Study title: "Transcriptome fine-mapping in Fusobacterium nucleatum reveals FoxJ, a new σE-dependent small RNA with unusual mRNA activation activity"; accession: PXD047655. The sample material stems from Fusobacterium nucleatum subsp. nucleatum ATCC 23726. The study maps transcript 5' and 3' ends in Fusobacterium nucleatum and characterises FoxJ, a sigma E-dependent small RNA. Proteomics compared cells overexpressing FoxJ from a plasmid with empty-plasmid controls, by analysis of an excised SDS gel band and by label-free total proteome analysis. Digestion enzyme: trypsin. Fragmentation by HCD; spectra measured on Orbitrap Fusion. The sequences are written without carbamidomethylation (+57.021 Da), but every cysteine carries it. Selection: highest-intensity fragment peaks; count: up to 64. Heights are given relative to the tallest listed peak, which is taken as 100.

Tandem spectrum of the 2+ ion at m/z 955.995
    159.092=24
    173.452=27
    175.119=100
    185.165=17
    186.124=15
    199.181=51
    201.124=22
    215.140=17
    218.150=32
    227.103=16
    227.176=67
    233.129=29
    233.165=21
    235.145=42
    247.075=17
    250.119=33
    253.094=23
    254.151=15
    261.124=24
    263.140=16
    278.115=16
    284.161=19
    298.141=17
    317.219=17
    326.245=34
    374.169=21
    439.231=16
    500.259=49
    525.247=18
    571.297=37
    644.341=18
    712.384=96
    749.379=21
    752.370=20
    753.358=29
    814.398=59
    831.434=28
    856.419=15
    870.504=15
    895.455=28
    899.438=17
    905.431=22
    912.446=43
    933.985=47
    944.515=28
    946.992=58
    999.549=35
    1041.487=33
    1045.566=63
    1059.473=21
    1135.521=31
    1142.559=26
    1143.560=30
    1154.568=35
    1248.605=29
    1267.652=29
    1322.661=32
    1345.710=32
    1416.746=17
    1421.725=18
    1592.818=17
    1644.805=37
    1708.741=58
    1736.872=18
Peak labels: 175.119 [y1] | 712.384 [y12²⁺] | 946.992 [precursor-H2O²⁺] | 912.446 [y8] | 999.549 [b9] | 1154.568 [y10] | 1041.487 [y9] | 1267.652 [y11] | 374.169 [y3-NH3] | 749.379 [y7] | 284.161 [b3-H2O] | 644.341 [b6] | 1421.725 [b13] | 1736.872 [b16] | 870.504 [b8]
Putative IDs:
1. STIADRLLEYTGTVSER, probability 99%
PTMs: none
Share of listed intensity explained: 29%
Cleavages seen: 8 of 16
Protein's organism: Fusobacterium nucleatum